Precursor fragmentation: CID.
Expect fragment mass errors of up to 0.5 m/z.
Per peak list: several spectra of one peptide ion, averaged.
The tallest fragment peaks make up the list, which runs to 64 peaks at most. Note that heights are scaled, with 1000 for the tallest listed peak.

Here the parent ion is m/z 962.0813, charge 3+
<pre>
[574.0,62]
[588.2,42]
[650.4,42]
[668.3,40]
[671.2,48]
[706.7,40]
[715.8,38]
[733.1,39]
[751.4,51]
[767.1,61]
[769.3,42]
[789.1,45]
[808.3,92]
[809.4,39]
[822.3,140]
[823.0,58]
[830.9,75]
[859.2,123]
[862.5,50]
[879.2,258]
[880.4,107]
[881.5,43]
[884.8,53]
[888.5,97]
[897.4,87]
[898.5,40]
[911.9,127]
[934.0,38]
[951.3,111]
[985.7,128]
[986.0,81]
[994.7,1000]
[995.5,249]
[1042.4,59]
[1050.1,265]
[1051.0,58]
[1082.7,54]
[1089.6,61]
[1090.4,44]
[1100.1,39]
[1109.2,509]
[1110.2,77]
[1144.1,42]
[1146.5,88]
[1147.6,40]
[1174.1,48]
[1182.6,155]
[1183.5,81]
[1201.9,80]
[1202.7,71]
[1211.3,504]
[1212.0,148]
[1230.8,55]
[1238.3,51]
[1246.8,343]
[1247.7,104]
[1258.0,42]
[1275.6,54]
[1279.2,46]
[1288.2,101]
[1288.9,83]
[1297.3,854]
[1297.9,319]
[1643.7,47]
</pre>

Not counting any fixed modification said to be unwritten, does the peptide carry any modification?
Nope.

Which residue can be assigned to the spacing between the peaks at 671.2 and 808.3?
The residue matching the gap of 137.1 is histidine (H), residue mass 137.1.

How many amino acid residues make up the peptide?
27 amino acid residues.

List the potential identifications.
{"YQTAGFTQPDDQGAEEGPLAHADDHVD": 0.99}

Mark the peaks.
| m/z | ion |
|---|---|
| 671.2 | y6 |
| 808.3 | y7 |
| 879.2 | y8 |
| 1089.6 | y10 |
| 1146.5 | y11 |
| 1275.6 | y12 |
| 767.1 | y15^2+ |
| 830.9 | y16^2+ |
| 888.5 | y17^2+ |
| 1109.2 | y21^2+ |
| 1182.6 | y22^2+ |
| 1211.3 | y23^2+ |
| 1246.8 | y24^2+ |
| 1297.3 | y25^2+ |
| 668.3 | b6 |
| 769.3 | b7 |
| 897.4 | b8 |
| 1258.0 | b24^2+ |
| 1643.7 | y16-NH3 |
| 1288.2 | y25-H2O^2+ |
| 859.2 | y25-H2O^3+ |
| 751.4 | b7-H2O |
| 822.3 | y16-NH3^2+ or y16-H2O^2+ |
| 985.7 | y19-H2O^2+ or y19-NH3^2+ |
| 994.7 | y19^2+ or b19-H2O^2+ |
| 809.4 | y7 iso1 |
| 1090.4 | y10 iso1 |
| 1147.6 | y11 iso1 |